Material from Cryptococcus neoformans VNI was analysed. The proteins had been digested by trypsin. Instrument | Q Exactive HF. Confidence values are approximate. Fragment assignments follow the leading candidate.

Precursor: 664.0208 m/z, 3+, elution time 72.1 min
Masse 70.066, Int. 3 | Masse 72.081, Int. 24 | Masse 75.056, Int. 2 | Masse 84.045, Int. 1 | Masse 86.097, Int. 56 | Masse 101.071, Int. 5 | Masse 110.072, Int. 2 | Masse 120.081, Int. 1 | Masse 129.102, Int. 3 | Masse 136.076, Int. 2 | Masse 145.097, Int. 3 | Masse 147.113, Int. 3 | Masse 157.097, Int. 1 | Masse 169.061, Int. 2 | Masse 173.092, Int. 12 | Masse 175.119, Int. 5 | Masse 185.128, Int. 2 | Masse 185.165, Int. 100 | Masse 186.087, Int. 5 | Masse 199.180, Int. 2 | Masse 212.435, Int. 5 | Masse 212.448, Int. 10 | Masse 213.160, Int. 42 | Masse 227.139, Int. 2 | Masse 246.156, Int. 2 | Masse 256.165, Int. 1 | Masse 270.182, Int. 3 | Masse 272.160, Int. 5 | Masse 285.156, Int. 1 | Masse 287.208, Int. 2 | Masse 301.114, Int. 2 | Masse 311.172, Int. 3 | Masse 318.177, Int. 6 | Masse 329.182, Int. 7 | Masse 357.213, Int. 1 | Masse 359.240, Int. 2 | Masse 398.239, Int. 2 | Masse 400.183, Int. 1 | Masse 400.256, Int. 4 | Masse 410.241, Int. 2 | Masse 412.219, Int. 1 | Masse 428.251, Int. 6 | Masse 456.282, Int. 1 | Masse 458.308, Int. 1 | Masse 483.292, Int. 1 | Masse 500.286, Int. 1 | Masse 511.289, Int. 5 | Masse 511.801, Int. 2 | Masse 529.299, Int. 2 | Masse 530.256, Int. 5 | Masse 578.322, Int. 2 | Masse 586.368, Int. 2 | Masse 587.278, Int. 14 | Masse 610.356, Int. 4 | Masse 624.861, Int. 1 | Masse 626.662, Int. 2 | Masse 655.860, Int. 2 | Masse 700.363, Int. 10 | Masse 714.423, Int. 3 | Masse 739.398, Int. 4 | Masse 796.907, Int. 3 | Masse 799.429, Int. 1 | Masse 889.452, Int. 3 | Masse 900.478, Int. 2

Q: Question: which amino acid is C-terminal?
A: R (arginine).

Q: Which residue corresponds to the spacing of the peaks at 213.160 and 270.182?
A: Here the gap is 57.022, a match for glycine (G) with its residue mass of 57.021.

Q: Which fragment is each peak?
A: y1 at 175.12, y2 at 246.16, y3 at 359.24, y4 at 458.31, y5 at 586.37, y6 at 714.42, y11(2+) at 624.86, y13(2+) at 739.40, y14(2+) at 796.91, y16(2+) at 889.45, b2 at 213.16, b3 at 270.18, b4 at 398.24, a2 at 185.17, int VG-CO at 129.10, int VG at 157.10, int LA at 185.13, int GQ at 186.09, int VGQ at 285.16, int GQD at 301.11, int VGQD at 400.18, V immonium at 72.08, Q-NH3 immonium at 84.05, L/I immonium at 86.10, Q immonium at 101.07, H immonium at 110.07

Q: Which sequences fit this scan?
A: LVGQDNDQVGHLQQVLAR
Conf.: high, 99%

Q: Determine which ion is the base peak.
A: Peak at m/z 185.165, assigned a2: the first 2 residues (LV), charge 1+, minus CO.

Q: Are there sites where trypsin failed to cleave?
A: Zero.

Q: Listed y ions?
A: y1, y2, y3, y4, y5, y6, y11, y13, y14 and y16.

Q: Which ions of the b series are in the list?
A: b2, b3 and b4.